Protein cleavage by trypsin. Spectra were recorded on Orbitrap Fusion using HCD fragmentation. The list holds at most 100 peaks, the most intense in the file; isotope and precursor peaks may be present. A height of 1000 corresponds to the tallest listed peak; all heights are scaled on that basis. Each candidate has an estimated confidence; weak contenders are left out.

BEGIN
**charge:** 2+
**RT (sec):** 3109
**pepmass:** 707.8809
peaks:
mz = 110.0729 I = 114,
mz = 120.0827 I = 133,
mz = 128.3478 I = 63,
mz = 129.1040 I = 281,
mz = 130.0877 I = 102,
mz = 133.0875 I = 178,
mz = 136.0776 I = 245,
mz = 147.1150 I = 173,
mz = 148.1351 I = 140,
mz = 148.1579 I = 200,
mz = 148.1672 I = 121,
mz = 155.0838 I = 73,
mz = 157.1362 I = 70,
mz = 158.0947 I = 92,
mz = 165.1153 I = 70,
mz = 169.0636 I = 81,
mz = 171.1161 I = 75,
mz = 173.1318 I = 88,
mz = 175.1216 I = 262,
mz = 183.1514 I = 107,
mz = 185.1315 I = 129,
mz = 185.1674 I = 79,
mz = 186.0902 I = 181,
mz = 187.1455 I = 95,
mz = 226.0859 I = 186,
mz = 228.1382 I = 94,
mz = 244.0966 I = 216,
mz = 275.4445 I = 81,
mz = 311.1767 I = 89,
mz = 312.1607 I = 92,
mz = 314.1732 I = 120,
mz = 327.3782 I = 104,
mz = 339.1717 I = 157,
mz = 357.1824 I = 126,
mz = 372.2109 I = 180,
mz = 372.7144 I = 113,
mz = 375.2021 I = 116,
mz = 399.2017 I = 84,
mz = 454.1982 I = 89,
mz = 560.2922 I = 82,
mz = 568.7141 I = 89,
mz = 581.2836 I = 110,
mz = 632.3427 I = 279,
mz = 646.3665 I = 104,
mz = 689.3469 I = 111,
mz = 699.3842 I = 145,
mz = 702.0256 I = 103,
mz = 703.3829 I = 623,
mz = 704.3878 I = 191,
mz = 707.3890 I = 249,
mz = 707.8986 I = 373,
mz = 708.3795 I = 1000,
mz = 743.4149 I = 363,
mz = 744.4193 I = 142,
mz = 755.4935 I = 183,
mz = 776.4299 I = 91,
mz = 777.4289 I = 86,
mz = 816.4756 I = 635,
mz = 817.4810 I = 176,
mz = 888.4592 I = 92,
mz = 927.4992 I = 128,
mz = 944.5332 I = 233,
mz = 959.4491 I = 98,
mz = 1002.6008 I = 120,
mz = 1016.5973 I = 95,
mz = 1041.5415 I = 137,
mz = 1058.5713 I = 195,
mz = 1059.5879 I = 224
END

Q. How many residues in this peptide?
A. 13 residues long.

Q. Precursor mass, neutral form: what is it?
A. 1413.747 Da; that is (m/z − 1.00728) times 2.

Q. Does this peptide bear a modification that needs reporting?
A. No.

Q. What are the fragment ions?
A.
y1 +R: 175.1216
y3 +AE: 375.2021
y6 +SGI: 632.3427
y7 +A: 703.3829
y8 +I: 816.4756
y9 +Q: 944.5332
y10 +N: 1058.5713
b2 +EN: 244.0966
b3 +L: 357.1824
y1-17: 158.0947
y9-17: 927.4992
y10-17: 1041.5415
b2-18: 226.0859
b3-18: 339.1717
b4-17: 454.1982
b5-18: 581.2836
internal-IAE: 314.1732
y7 isotope: 704.3878
y8 isotope: 817.4810

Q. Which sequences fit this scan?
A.
#1 ENLNQIASGIAER: 90%

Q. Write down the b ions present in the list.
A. b2 and b3.

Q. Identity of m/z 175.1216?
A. Assignment for m/z 175.1216: y1, i.e. the last residue (R), charge 1+.

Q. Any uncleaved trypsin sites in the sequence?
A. Count: 0.

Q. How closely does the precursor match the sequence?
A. Referenced to the computed m/z of 707.8679, the error is +18.4 ppm.